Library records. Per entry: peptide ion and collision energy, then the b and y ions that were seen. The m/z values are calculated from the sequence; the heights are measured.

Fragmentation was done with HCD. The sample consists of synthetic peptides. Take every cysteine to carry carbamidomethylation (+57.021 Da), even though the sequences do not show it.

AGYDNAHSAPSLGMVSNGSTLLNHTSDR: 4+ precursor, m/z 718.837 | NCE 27
<pre>
  175.119 6 y1
  536.228 5 b11++
  600.802 13 y11++
  601.300 11 y17+++
  615.284 7 y5
  621.281 21 b13++
  657.823 26 y12++
  662.662 11 y19+++
  686.801 11 b14++
  701.339 100 y13++
  729.327 12 y6
  750.874 49 y14++
  816.394 7 y15++
  836.873 6 b17++
  842.411 8 y7
  844.905 44 y16++
  887.364 20 b9
  901.447 5 y17++
  934.435 4 y27+++
  955.496 5 y8
  1071.449 8 b11
  1241.555 17 b13
  1372.595 10 b14
  1401.672 5 y13
</pre>

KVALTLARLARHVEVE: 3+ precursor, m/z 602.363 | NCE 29
<pre>
  148.060 8 y1
  228.171 5 b2
  247.129 2 y2
  299.208 1 b3
  412.292 1 b4
  427.285 1 b8++
  590.333 1 y10++
  612.299 1 y5
  646.875 2 y11++
  697.399 9 y12++
  753.941 12 y13++
  779.981 3 b14++
  789.460 100 y14++
  829.515 1 b15++
  838.994 58 y15++
  952.521 1 y8
</pre>

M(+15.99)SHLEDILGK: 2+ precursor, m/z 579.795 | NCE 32
<pre>
  147.113 27 y1
  204.134 100 y2
  235.075 7 b2
  317.218 32 y3
  365.147 2 b6++
  372.134 18 b3
  421.689 1 b7++
  430.302 25 y4
  462.761 82 y8++
  478.231 1 b8++
  485.218 12 b4
  506.277 15 y9++
  545.329 8 y5
  614.260 12 b5
  674.372 25 y6
  729.287 50 b6
  787.456 36 y7
  842.371 47 b7
  924.515 16 y8
  955.455 15 b8
  1011.547 5 y9
  1012.477 6 b9
</pre>

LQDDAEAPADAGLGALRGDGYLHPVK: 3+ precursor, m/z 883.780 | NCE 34
<pre>
  147.113 22 y1
  242.150 36 b2
  246.181 9 y2
  343.234 100 y3
  357.177 11 b3
  472.204 9 b4
  480.293 12 y4
  543.241 3 b5
  672.284 4 b6
  743.321 3 b7
  776.933 3 y15++
  812.452 27 y16++
  813.462 17 y7
  869.965 4 y17++
  905.484 3 y18++
  954.010 69 y19++
  985.510 3 y9
  989.529 34 y20++
  1054.050 16 y21++
  1089.569 14 y22++
  1147.082 9 y23++
  1204.596 19 y24++
  1254.695 3 y11
  1623.897 3 y16
</pre>

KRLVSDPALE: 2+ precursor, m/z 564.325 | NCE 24
<pre>
  148.060 12 y1
  261.145 29 y2
  285.203 1 b2
  332.182 1 y3
  350.211 2 b6++
  398.737 3 b7++
  429.234 47 y4
  434.256 42 b8++
  490.798 100 b9++
  497.356 3 b4
  544.261 1 y5
  584.388 1 b5
  699.415 60 b6
  867.505 36 b8
  980.589 7 b9
</pre>

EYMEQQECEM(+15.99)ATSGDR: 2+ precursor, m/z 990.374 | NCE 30
<pre>
  175.119 20 y1
  293.113 77 b2
  347.167 36 y3
  424.154 22 b3
  434.199 62 y4
  553.196 10 b4
  606.284 71 y6
  681.255 8 b5
  753.320 33 y7
  809.313 6 b6
  882.362 44 y8
  1042.393 85 y9
  1171.435 100 y10
  1299.494 60 y11
  1427.553 31 y12
  1556.595 26 y13
</pre>

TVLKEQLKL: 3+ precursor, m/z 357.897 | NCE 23
<pre>
  132.102 4 y1
  201.123 14 b2
  260.197 6 y2
  373.281 2 y3
  379.742 20 y6++
  436.284 100 y7++
  485.818 22 y8++
  501.340 2 y4
  630.382 21 y5
  758.477 15 y6
</pre>

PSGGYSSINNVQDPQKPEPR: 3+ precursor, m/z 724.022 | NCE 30
<pre>
  175.119 7 y1
  185.092 39 b2
  242.114 10 b3
  272.172 52 y2
  299.135 18 b4
  313.685 5 y5++
  377.714 1 y6++
  401.214 3 y3
  426.240 61 y7++
  462.198 20 b5
  483.754 7 y8++
  498.267 96 y4
  547.783 8 y9++
  549.230 9 b6
  597.317 11 y10++
  626.362 17 y5
  636.262 9 b7
  654.339 9 y11++
  711.360 29 y12++
  749.346 9 b8
  754.421 5 y6
  767.902 12 y13++
  811.418 23 y14++
  851.473 100 y7
  854.934 49 y15++
  863.389 9 b9
  936.466 13 y16++
  964.977 13 y17++
  966.500 20 y8
  977.432 15 b10
  993.487 39 y18++
  1037.003 51 y19++
  1076.501 7 b11
  1094.559 24 y9
  1193.627 6 y10
  1204.559 2 b12
  1307.670 3 y11
  1319.586 10 b13
  1421.713 7 y12
</pre>

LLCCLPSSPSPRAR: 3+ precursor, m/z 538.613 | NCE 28
<pre>
  175.119 1 y1
  227.175 10 b2
  342.201 1 y6++
  385.717 1 y7++
  387.206 6 b3
  429.233 1 y8++
  477.759 57 y9++
  534.301 21 y10++
  547.237 3 b4
  614.317 44 y11++
  660.321 1 b5
  683.395 1 y6
  694.332 100 y12++
  750.874 11 y13++
  954.512 1 y9
</pre>

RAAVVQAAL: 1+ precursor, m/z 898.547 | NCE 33
<pre>
  299.183 43 b3
  398.251 48 b4
  402.235 14 y4
  497.319 86 b5
  625.378 54 b6
  696.415 60 b7
  767.452 100 b8
</pre>

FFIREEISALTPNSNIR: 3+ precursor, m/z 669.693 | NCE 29
<pre>
  175.119 8 y1
  295.144 2 b2
  350.690 30 y6++
  401.214 12 y7++
  489.278 3 y4
  511.769 3 b8++
  547.287 7 b9++
  603.321 9 y5
  654.353 24 b11++
  700.374 100 y6
  800.426 2 y14++
  801.421 26 y7
  822.414 10 b6
  856.968 2 y15++
  914.505 7 y8
  935.499 8 b7
  985.543 2 y9
  1022.531 8 b8
  1093.568 35 b9
  1206.652 10 b10
  1307.699 8 b11
</pre>

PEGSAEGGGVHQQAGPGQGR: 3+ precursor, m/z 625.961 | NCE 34
<pre>
  175.119 4 y1
  227.103 45 b2
  232.140 9 y2
  257.640 3 y5++
  284.124 17 b3
  371.156 7 b4
  417.220 6 y4
  442.193 5 b5
  489.717 13 b11++
  514.273 22 y5
  518.258 30 y10++
  553.747 13 b12++
  571.295 43 y6
  617.776 8 b13++
  624.813 9 y13++
  642.332 39 y7
  653.324 40 y14++
  717.845 26 y15++
  753.364 27 y16++
  770.390 44 y8
  796.880 13 y17++
  825.391 100 y18++
  841.369 9 b10
  889.912 40 y19++
  898.449 36 y9
  978.428 6 b11
  1035.508 17 y10
  1134.576 4 y11
  1305.641 5 y14
</pre>

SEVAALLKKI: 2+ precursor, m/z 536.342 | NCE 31
<pre>
  132.102 7 y1
  217.082 100 b2
  260.197 19 y2
  316.150 29 b3
  343.252 2 y6++
  378.771 6 y7++
  387.187 9 b4
  388.292 16 y3
  428.305 21 y8++
  458.225 9 b5
  492.826 2 y9++
  501.376 11 y4
  571.309 6 b6
  614.460 12 y5
  684.393 2 b7
  685.497 27 y6
  756.534 43 y7
  855.603 30 y8
  940.583 3 b9
</pre>

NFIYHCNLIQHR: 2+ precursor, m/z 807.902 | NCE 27
<pre>
  175.119 29 y1
  262.119 56 b2
  312.178 23 y2
  375.203 71 b3
  440.236 26 y3
  538.266 9 b4
  539.272 61 y8++
  553.320 13 y4
  620.804 99 y9++
  675.325 9 b5
  677.346 66 y10++
  750.880 26 y11++
  780.448 22 y6
  940.478 79 y7
  1062.483 13 b8
  1077.537 87 y8
  1175.567 20 b9
  1240.600 100 y9
  1353.684 11 y10
  1440.684 8 b11
</pre>